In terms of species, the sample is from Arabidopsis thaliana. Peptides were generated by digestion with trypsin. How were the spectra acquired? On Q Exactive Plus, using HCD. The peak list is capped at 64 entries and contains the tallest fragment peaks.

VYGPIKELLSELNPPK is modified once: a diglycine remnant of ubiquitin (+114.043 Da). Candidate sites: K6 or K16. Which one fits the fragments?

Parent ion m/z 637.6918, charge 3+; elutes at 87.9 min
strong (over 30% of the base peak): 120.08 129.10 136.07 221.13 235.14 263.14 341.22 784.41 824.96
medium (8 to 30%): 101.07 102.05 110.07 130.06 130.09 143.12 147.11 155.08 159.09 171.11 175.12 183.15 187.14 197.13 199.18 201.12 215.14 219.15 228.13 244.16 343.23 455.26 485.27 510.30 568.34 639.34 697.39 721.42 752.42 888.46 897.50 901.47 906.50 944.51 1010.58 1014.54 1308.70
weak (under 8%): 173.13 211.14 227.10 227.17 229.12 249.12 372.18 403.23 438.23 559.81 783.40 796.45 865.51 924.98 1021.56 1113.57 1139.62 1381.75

Take y_3 at 341.22, y_6 at 697.39 and y_7 at 784.41: this evidence fits K6 and not K16. The modification is placed on K6, which gives VYGPIK[+114.0429]ELLSELNPPK.

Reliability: near certain
Interpreted peaks:
* 102.05 = immonium E
* 129.10 = y_1-H2O
* 130.09 = y_1-NH3
* 136.07 = immonium Y
* 147.11 = y_1
* 155.08 = internal-GP
* 171.11 = y_3^2
* 173.13 = internal-LS-CO
* 183.15 = internal-PI-CO
* 199.18 = internal-LL-CO
* 201.12 = internal-LS
* 211.14 = internal-PI
* 227.17 = internal-LL
* 228.13 = y_4^2
* 235.14 = a_2
* 244.16 = y_2
* 263.14 = b_2
* 341.22 = y_3
* 372.18 = internal-K[+114.0429]E
* 438.23 = y_4-NH3
* 455.26 = y_4
* 485.27 = internal-IK[+114.0429]E
* 510.30 = internal-GPIK[+114.0429]
* 568.34 = y_5
* 697.39 = y_6
* 784.41 = y_7
* 796.45 = y_13^2
* 824.96 = y_14^2
* 897.50 = y_8
* 901.47 = b_7
* 906.50 = y_15^2
* 1010.58 = y_9
* 1014.54 = b_8
* 1139.62 = y_10
* 1381.75 = y_11